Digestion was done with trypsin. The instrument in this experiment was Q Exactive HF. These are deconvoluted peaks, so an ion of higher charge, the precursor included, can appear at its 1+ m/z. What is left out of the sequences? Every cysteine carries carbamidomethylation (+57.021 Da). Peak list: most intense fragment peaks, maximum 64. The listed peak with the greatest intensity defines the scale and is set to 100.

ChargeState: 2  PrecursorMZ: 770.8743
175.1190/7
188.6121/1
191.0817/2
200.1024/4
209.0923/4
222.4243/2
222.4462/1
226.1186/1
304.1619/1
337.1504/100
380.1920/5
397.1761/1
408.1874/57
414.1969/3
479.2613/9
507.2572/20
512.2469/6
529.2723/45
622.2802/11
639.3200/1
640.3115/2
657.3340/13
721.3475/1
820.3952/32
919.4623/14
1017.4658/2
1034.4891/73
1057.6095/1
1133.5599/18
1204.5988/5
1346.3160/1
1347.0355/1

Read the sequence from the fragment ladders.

Precursor neutral mass is 1539.734 Da (m/z 770.8743, charge state 2+).

The y series goes from the C-terminus, and its starting value is water plus a proton (19.018):
y1 175.1190: +156.1012 = R
y2 304.1619: +129.0429 = E
y4 529.2723: +225.1104 = a gap consistent with P + Q
y5 657.3340: +128.0617 = Q
y6 820.3952: +163.0612 = Y
y7 919.4623: +99.0671 = V
y8 1034.4891: +115.0268 = D
y9 1133.5599: +99.0708 = V
y10 1204.5988: +71.0389 = A
From the final y ion to the whole peptide (MH+): 336.14 = residues not identified by this step

b series | from N-terminus | start H+ (1.007):
b2 209.0923: +208.0850 = a gap consistent with A + H
b3 337.1504: +128.0581 = Q
b4 408.1874: +71.0370 = A
b5 507.2572: +99.0698 = V
b6 622.2802: +115.0230 = D
b7 721.3475: +99.0673 = V

Result: {208.0850}QAVDVYQ{225.1104}ER, incomplete where a mass is shown.

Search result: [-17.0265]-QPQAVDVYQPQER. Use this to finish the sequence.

208.0850: [-17.0265]-QP, 208.085 by calculation
225.1104: PQ, 225.111 by calculation
Calculated mass 1539.732 Da; observed 1539.734 Da.

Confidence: 99%
Fragment matches: 175.1190 = y1, 304.1619 = y2, 529.2723 = y4, 657.3340 = y5, 820.3952 = y6, 919.4623 = y7, 1034.4891 = y8, 1133.5599 = y9, 1204.5988 = y10, 209.0923 = b2, 337.1504 = b3, 408.1874 = b4, 507.2572 = b5, 622.2802 = b6, 721.3475 = b7, 512.2469 = y4-NH3, 639.3200 = y5-H2O, 640.3115 = y5-NH3, 1017.4658 = y8-NH3, 191.0817 = b2-H2O, 380.1920 = a4, 479.2613 = a5, 200.1024 = QA internal, 226.1186 = PQ internal, 414.1969 = QAVD internal